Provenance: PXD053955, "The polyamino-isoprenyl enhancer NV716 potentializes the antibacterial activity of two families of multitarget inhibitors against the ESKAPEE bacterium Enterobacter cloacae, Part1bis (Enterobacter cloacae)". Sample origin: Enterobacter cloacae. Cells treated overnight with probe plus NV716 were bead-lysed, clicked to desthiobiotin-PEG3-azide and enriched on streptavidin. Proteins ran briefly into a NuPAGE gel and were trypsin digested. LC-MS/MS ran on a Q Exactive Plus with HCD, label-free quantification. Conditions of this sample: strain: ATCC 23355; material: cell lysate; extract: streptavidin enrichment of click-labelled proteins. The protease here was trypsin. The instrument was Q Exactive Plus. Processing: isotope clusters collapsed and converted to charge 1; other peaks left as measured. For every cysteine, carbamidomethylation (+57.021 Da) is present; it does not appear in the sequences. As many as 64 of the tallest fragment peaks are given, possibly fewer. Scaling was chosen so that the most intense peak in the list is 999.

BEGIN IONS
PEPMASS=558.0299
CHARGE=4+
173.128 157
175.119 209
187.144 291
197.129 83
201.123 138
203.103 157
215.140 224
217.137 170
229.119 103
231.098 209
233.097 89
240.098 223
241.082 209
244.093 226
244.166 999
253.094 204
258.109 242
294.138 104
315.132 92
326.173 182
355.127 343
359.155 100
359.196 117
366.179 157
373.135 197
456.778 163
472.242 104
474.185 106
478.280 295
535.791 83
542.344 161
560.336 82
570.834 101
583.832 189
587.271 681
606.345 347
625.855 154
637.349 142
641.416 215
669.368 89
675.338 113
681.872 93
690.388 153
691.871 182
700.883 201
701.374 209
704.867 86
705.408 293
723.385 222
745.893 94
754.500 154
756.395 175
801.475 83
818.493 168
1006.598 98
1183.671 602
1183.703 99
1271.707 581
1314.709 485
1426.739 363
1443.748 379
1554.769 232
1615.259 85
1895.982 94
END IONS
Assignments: 175.119 = y1; 187.144 = a2; 197.129 = b2-H2O; 215.140 = b2; 315.132 = internal-QDA; 326.173 = b3-H2O; 355.127 = internal-EQD-H2O; 359.155 = internal-TEQ; 366.179 = internal-IDH; 373.135 = internal-EQD; 472.242 = b4; 474.185 = internal-TEQD; 478.280 = y7++; 535.791 = y8++; 542.344 = y4-CH4SO; 587.271 = b5; 606.345 = y4; 705.408 = y5; 754.500 = y6-CH4SO; 801.475 = y6-NH3; 818.493 = y6; 1183.671 = y9; 1314.709 = y10; 1426.739 = y11-NH3; 1443.748 = y11; 1554.769 = y12-NH3
Interpretation: ITEQDAQEMIDHLVM[+15.9949]K[+43.0058]LR - 90%
Mods: oxidation on M15 and carbamylation on K16; Monoisotopic mass: 2228.0929 Da; Error: -1.1 ppm; Intensity explained: 48%; Bond coverage: 12 of 17; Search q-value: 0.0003